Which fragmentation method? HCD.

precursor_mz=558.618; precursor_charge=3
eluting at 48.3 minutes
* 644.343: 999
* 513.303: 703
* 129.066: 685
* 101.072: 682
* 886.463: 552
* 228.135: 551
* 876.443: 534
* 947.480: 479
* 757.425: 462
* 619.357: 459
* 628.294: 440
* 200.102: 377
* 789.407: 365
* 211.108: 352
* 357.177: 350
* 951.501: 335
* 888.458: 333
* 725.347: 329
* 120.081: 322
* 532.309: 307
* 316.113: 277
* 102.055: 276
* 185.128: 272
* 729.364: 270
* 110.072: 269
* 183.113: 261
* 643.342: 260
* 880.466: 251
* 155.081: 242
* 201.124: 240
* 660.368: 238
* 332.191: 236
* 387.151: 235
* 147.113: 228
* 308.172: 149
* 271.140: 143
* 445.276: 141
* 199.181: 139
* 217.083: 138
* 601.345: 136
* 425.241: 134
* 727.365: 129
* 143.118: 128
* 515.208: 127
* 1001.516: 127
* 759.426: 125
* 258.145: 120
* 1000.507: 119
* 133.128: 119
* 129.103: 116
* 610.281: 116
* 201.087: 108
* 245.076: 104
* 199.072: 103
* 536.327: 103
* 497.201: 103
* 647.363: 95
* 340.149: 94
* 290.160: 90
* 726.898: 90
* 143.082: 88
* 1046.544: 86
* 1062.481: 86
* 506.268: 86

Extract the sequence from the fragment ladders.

Precursor m/z 558.618, charge 3+, neutral mass 1672.832 Da.

y-ion series, C-terminus onward, starting at 19.018 (water plus a proton):
y1 147.113: +128.095 = K
y3 332.191: +185.078 = a gap consistent with A + N, or G + Q
y4 445.276: +113.085 = L/I
y5 532.309: +87.033 = S
y6 660.368: +128.059 = Q
y7 789.407: +129.039 = E
y8 876.443: +87.036 = S
y9 947.480: +71.037 = A
y10 1046.544: +99.064 = V
How far from the last y ion to MH+? 627.30 = a gap, not read here

The b series is read from the N-terminus and starts from a proton (1.007):
b(n) 129.066: +128.059 = a gap consistent with Q, or A + G
b(n) 200.102: +71.036 = A
b(n) 271.140: +71.038 = A
b(n) 515.208: +244.068 = a gap consistent with D + E
b(n) 628.294: +113.086 = L/I
b(n) 727.365: +99.071 = V

That gives <128.059>AA<244.068>LVASEQSL<185.078>K; these steps do not settle the rest. L is written for L/I.

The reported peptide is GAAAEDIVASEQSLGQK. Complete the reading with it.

GA weighs 128.059, for the gap of 128.059.
ED weighs 244.070, for the gap of 244.068.
GQ weighs 185.080, for the gap of 185.078.
Whole peptide: calculated 1672.827 Da, measured 1672.832.

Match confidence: 0.99
Interpreted peaks:
- y1+, 147.113
- y3+, 332.191
- y4+, 445.276
- y5+, 532.309
- y6+, 660.368
- y7+, 789.407
- y8+, 876.443
- y9+, 947.480
- y10+, 1046.544
- b2+, 129.066
- b3+, 200.102
- b4+, 271.140
- b6+, 515.208
- b7+, 628.294
- b8+, 727.365
- y1-H2O+, 129.103
- y2-NH3+, 258.145
- y6-NH3+, 643.342
- y14-NH3++, 729.364
- b6-H2O+, 497.201
- b7-H2O+, 610.281
- a2+, 101.072
- internal-AED, 316.113
- internal-AAED, 387.151
- imm. E, 102.055